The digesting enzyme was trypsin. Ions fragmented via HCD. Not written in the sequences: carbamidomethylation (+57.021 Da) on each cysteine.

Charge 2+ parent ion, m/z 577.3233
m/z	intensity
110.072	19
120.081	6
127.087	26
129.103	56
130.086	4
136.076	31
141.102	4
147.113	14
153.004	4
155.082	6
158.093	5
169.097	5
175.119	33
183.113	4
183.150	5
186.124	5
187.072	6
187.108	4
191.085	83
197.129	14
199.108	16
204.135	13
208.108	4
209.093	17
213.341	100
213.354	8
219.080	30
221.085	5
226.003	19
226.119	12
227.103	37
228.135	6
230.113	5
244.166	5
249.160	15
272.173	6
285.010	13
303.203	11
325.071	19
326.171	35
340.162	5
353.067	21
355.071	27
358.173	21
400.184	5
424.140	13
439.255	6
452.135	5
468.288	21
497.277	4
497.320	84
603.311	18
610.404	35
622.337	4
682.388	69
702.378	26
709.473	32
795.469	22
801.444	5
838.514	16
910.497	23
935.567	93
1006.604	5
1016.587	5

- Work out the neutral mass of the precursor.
  1152.632 Da, where the mass equals 2 times (m/z − 1.00728).

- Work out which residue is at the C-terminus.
  Arginine, written R.

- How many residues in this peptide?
  10 residues long.

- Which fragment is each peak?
  y1 +R	175.119
y2 +P	272.173
y4 +PK	497.320
y5 +L	610.404
y6 +V	709.473
y7 +E	838.514
y8 +P	935.567
y8^2	468.288
y9 +A	1006.604
b2 +M(ox)A	219.080
y1-NH3	158.093
b2-CH4SO	155.082
a2	191.085
internal PEV	326.171
internal PEVL	439.255

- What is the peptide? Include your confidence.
  1. M(ox)APEVLPKPR (very strong, 99%)

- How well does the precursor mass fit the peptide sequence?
  The error is -0.4 ppm relative to the theoretical m/z of 577.3235.